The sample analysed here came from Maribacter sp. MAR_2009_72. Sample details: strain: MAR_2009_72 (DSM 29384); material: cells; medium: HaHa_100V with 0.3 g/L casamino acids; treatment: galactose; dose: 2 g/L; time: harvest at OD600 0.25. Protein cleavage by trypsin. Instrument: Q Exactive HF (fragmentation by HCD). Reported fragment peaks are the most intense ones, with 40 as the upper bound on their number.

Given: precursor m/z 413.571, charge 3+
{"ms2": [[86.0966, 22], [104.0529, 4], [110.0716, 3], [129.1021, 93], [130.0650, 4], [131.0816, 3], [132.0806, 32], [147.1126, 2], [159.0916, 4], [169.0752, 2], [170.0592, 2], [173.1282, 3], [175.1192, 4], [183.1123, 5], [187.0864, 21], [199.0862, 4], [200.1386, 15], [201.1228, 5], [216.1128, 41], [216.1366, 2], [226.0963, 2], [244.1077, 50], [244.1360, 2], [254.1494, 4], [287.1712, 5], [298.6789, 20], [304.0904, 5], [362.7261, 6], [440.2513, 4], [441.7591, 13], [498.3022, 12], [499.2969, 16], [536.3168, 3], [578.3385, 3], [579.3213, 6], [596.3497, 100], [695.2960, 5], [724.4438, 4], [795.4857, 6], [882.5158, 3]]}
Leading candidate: GWISAKPPLNR - secure
Mods: none; Formula: C57H91N17O14; Explained intensity: 63%; Backbone bonds with an ion: 7 of 10; Measured neutral mass: 1237.691 Da
Marked peaks:
86.0966,imm. L/I
159.0916,imm. W
173.1282,internal-IS-CO
175.1192,y1
183.1123,internal-IS-H2O
200.1386,internal-AK
201.1228,internal-IS
216.1128,a2
226.0963,b2-H2O
244.1077,b2
287.1712,internal-SAK
298.6789,y5++
362.7261,y6++
441.7591,y8++
498.3022,y9++
499.2969,y4
579.3213,y5-NH3
596.3497,y5
724.4438,y6
795.4857,y7
882.5158,y8